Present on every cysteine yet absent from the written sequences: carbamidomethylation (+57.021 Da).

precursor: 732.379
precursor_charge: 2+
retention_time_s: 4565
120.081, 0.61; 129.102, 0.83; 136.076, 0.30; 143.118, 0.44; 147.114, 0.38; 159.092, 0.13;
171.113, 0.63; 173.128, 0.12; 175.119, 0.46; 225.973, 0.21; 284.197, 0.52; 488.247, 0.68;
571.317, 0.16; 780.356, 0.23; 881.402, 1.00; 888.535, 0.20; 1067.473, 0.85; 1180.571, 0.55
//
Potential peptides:
- AVILWTYEPSER 0.99
Modifications: none
Molecular formula: C68H102N16O20
Monoisotopic mass: 1462.7456 Da
Cleavages seen: 7 of 11
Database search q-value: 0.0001
Peak annotations:
immonium Y 136.076
a2 143.118
immonium W 159.092
b2 171.113
y1 175.119
b3 284.197
y4 488.247
y6 780.356
y7 881.402
y8 1067.473
y9 1180.571

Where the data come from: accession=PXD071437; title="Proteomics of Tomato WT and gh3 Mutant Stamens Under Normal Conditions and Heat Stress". Biological source: Solanum lycopersicum. Recorded for this sample: strain: Micro-Tom; material: stamens from 10 mm floral buds. Enzyme used for proteolysis: trypsin. Acquisition was done on Q Exactive.